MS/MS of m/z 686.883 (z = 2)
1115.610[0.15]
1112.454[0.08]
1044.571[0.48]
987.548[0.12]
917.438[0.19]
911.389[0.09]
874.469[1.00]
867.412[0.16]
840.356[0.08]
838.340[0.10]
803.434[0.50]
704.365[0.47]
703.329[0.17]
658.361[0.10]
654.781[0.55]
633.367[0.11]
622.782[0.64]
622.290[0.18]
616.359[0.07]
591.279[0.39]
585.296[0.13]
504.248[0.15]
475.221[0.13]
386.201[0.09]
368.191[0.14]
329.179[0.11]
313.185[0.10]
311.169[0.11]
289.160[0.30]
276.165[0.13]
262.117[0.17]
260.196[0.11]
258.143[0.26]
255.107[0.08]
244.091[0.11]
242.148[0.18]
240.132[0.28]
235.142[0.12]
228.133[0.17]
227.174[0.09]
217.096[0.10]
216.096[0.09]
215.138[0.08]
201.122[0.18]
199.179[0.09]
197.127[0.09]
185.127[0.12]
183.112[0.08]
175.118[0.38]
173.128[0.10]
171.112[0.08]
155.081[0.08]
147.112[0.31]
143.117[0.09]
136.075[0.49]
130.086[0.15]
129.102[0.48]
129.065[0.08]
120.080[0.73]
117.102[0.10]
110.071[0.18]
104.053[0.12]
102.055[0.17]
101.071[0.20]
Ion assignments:
| m/z | ion |
|---|---|
| 175.118 | y1 +R |
| 504.248 | y4 +SNQ |
| 591.279 | y5 +S |
| 704.365 | y6 +L |
| 803.434 | y7 +V |
| 874.469 | y8 +A |
| 987.548 | y9 +I |
| 1044.571 | y10 +G |
| 1115.610 | y11 +A |
| 658.361 | y13^2+ +SI |
| 258.143 | b3 +GSI |
| 329.179 | b4 +A |
| 386.201 | b5 +G |
| 240.132 | b3-H2O |
| 311.169 | b4-H2O |
| 368.191 | b5-H2O |
| 242.148 | IAG internal |
| 313.185 | AGIA internal |
| 101.071 | imm Q |
Best candidate: GSIAGIAVLSSNQR (0.99)
Modified residues: none
Calculated mass: 1371.7470 Da
Explained intensity: 39%
Bond coverage: 10 of 13
Precursor neutral mass: 1371.751 Da
Residues the ladder does not order: S2-I3, S11-Q13

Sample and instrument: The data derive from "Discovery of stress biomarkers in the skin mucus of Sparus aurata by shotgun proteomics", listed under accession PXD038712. Sample origin: Sparus aurata. Recorded for this sample: material: skin mucus; treatment: hypoxia. Protease for the digest: trypsin. Analysis was carried out on Q Exactive.